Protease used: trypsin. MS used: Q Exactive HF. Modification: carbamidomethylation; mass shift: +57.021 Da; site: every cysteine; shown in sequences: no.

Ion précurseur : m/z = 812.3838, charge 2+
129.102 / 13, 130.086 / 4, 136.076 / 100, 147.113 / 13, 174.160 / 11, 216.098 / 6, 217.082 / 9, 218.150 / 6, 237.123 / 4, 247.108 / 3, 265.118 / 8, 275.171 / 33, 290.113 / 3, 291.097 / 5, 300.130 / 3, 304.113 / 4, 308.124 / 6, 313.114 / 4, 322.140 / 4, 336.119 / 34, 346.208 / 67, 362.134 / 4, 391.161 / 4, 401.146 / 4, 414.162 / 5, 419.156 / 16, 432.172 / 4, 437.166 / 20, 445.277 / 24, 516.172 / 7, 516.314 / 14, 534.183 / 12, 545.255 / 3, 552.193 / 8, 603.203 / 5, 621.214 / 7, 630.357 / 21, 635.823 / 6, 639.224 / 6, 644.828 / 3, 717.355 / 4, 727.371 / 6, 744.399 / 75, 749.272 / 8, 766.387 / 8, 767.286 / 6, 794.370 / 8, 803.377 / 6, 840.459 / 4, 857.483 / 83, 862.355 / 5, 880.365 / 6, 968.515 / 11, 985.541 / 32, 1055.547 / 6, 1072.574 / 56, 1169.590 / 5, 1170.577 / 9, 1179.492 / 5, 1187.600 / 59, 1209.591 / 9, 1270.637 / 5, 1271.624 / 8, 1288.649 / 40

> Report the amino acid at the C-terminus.
K (lysine).

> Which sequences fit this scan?
DGYTDSQLNNAVAGAK (99%)

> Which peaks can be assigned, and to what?
y1-H2O (129.10), y1-NH3 (130.09), imm. Y (136.08), y1 (147.11), internal SQ (216.10), internal TD (217.08), y2 (218.15), internal YT-CO (237.12), internal YT-H2O (247.11), internal YT (265.12), y3 (275.17), internal NNA (300.13), internal TDS (304.11), a3 (308.12), internal GYT (322.14), b3 (336.12), y4 (346.21), b4-H2O (419.16), internal TDSQ (432.17), b4 (437.17), y5 (445.28), y6 (516.31), b5-H2O (534.18), b5 (552.19), b6-H2O (621.21), y7 (630.36), y13-H2O^2 (635.82), b6 (639.22), y13^2 (644.83), y14-H2O^2 (717.36), y8-NH3 (727.37), y8 (744.40), b7-H2O (749.27), b7 (767.29), precursor-H2O^2 (803.38), y9-NH3 (840.46), y9 (857.48), b8-H2O (862.36), b8 (880.37), y10-NH3 (968.52), y10 (985.54), y11-NH3 (1055.55), y11 (1072.57), y12-H2O (1169.59), y12-NH3 (1170.58), b11 (1179.49), y12 (1187.60), y13-H2O (1270.64), y13-NH3 (1271.62), y13 (1288.65)

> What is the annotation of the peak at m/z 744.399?
The annotation at m/z 744.399 is y8, which stands for the last 8 residues (NNAVAGAK), charge 1+.

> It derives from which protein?
Extracellular protein (LPJSA22_03050, A0A0M4D5D3, Lactiplantibacillus plantarum), residues 198 to 213; number of other genes with the same peptide: 1.